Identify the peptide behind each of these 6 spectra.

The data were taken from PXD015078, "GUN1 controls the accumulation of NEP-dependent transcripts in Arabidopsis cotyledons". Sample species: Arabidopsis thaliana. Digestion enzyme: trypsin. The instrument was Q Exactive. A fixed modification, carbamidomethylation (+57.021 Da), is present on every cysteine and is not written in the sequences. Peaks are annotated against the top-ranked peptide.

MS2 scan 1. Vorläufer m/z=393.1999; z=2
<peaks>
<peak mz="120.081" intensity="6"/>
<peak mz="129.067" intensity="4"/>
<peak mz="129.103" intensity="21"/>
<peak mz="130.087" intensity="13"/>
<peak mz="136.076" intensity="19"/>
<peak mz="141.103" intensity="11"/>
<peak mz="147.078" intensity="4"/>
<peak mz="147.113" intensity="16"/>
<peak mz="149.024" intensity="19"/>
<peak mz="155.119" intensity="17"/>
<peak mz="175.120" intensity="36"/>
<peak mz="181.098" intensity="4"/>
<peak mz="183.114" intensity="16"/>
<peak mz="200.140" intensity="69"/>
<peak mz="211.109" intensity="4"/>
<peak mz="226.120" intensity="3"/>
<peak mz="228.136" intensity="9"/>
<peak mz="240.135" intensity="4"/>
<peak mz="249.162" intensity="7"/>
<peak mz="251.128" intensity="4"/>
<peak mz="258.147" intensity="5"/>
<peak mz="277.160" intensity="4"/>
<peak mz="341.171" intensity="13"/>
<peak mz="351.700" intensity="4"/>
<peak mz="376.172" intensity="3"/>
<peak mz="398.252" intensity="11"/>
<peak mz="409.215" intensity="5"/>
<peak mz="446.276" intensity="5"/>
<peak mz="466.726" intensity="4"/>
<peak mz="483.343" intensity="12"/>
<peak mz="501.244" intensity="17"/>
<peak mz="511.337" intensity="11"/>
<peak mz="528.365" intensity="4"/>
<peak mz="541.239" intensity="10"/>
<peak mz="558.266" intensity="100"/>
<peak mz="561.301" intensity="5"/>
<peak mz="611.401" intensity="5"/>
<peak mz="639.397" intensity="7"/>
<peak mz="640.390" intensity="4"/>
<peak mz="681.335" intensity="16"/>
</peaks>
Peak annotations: y1 +R 175.120; y4 +PND 501.244; y4++ 251.128; y5 +G 558.266; b2 +NI 228.136; y5-NH3 541.239; b2-NH3 211.109; a2 200.140
Top candidate: NIGPNDR
Posterior probability: 85%
Alternatives: none found
Share of listed intensity explained: 47%

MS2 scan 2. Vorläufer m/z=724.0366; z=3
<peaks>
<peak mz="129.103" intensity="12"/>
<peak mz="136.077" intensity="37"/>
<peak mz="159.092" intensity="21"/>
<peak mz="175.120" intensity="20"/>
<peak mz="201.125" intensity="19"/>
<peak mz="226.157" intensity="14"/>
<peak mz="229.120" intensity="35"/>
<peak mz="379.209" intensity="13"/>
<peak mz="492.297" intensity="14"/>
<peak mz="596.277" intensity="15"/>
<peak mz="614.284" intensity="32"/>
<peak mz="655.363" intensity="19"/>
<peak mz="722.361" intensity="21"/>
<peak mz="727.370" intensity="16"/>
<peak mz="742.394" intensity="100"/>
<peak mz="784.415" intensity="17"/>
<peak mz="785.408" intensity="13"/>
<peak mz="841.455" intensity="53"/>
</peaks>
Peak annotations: y1 +R 175.120; y3 +GF 379.209; y4 +I 492.297; y5 +Y 655.363; y6 +S 742.394; y7 +V 841.455; y14++ 784.415; b2 +VE 229.120; y13-NH3++ 727.370; a2 201.125; internal-PK 226.157; internal-PKDDGT 614.284; imm. Y 136.077
Top candidate: VECTIPKDDGTLVSYIGFR
Posterior probability: 90%
Alternatives: none found
Share of listed intensity explained: 83%

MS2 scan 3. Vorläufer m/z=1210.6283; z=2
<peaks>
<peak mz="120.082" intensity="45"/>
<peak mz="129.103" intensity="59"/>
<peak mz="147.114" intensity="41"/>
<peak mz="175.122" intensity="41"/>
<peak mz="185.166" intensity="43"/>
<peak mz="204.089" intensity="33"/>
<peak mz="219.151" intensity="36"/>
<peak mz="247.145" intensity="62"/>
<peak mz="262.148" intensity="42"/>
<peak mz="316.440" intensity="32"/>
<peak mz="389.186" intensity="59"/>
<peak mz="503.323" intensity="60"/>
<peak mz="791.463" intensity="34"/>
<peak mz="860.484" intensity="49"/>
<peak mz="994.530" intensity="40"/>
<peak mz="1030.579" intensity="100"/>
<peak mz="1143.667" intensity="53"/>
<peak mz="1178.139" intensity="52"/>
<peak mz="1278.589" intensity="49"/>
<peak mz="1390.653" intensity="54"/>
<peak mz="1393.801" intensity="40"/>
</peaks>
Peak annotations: y1 +K 147.114; y4 +LKD 503.323; y7 +ELD 860.484; y9 +GL 1030.579; y10 +L 1143.667; y12 +HL 1393.801; y18++ 994.530; b2 +FV 247.145; b13 1390.653; y1-H2O 129.103; a2 219.151; imm. F 120.082
Top candidate: FVADGSGEYTHLLGLELDLKDK
Posterior probability: 90%
Alternatives: none found
Share of listed intensity explained: 62%

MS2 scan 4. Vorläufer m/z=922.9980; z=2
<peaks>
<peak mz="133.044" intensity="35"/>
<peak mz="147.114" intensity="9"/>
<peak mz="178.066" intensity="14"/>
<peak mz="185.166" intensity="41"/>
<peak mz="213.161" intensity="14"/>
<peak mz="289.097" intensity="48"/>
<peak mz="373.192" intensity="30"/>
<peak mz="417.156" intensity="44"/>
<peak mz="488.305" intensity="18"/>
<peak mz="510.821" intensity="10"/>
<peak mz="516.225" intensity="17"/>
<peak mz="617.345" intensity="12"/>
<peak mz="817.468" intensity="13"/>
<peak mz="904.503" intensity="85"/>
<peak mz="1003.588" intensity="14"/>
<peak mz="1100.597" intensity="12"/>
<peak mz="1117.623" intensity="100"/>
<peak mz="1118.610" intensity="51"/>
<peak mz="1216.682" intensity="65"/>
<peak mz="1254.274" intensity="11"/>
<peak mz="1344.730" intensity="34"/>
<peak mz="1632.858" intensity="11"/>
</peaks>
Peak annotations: y1 +K 147.114; y4 +EVI 488.305; y5 +E 617.345; y7 +SL 817.468; y8 +S 904.503; y10 +NV 1117.623; y11 +V 1216.682; y12 +Q 1344.730; y14 +CQ 1632.858; b2 +IV 213.161; b3 +C 373.192; y10-NH3 1100.597; a2 185.166; internal-CQ 289.097; internal-CQQ 417.156; internal-VCQQ 516.225; imm. C(cam) 133.044
Top candidate: IVCQQVNVSSLEEVIK
Posterior probability: 99%
Alternatives: none found
Share of listed intensity explained: 85%

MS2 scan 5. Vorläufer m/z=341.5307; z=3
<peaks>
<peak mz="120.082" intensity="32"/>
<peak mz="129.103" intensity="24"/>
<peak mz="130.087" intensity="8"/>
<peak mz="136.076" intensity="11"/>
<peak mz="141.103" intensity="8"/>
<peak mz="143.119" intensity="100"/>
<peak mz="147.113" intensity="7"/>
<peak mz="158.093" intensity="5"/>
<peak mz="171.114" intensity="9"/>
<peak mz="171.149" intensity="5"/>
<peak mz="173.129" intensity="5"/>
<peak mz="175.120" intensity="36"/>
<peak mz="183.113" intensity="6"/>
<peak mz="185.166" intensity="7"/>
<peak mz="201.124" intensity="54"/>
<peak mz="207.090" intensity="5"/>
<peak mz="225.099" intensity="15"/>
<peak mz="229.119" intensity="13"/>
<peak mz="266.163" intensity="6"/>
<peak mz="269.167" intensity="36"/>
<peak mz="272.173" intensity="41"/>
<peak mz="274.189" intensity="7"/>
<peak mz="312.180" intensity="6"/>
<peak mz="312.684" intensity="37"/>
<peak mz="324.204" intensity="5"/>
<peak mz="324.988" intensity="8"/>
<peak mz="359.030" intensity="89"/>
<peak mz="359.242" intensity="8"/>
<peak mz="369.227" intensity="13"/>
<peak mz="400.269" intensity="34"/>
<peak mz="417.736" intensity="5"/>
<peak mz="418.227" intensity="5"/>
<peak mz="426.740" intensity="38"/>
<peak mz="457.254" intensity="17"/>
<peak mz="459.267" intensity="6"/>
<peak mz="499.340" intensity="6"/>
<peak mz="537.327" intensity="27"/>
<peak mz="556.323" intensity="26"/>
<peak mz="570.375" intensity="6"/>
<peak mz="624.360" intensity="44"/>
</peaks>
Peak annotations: y1 +R 175.120; y2 +P 272.173; y3 +K 400.269; y4 +H 537.327; y4++ 269.167; y5 +S 624.360; y5++ 312.684; y6++ +L 369.227; y7++ +D 426.740; b2 +GI 171.114; y1-NH3 158.093; y7-H2O++ 417.736; y7-NH3++ 418.227; a2 143.119; internal-LS-CO 173.129; internal-LS-H2O 183.113; internal-LS 201.124; internal-SH-H2O 207.090; internal-SH 225.099; internal-ID 229.119; internal-HK 266.163
Top candidate: GIDLSHKPR
Posterior probability: 99%
Alternatives: none found
Share of listed intensity explained: 65%

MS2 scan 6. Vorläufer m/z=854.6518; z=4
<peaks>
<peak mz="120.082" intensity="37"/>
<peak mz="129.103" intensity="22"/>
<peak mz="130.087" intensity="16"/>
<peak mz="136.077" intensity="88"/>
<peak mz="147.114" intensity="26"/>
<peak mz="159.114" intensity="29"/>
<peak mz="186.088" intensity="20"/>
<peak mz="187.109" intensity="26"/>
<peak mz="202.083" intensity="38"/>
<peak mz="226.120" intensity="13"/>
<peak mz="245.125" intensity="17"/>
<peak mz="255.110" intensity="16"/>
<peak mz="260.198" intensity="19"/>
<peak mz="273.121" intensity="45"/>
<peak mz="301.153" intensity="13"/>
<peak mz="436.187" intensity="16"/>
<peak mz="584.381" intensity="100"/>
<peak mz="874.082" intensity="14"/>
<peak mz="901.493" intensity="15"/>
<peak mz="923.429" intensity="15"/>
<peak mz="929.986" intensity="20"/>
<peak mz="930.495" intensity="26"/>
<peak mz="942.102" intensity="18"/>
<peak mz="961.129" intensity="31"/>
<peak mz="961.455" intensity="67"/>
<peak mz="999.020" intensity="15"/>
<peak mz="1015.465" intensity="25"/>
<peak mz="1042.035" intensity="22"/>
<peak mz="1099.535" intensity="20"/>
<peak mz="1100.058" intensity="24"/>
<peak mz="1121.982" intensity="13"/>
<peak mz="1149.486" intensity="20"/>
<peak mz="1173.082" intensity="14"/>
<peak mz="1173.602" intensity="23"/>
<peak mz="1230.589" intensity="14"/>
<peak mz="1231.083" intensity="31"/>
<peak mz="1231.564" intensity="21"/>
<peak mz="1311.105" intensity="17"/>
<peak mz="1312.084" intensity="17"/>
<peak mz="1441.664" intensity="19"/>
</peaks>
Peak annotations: y1 +K 147.114; y2 +L 260.198; y5 +PNL 584.381; y16++ 929.986; y18++ +SH 1042.035; y19++ +D 1099.535; y20++ +F 1173.082; y21++ +D 1230.589; y22+++ +C 874.082; y24+++ +GF 942.102; y25+++ +G 961.129; y26+++ +Y 1015.465; b2 +VS 187.109; b4 +GG 301.153; y1-H2O 129.103; y1-NH3 130.087; b3-H2O 226.120; a2 159.114; internal-GGA 186.088; internal-SGG 202.083; internal-SGGA 273.121; imm. F 120.082; imm. Y 136.077; y16++ 13C 930.495; y25+++ 13C 961.455; y21++ 13C 1231.083
Top candidate: VSGGAYGGFCDFDSHSGVFSYLSYRDPNLLK
Posterior probability: 90%
Alternatives: none found
Share of listed intensity explained: 76%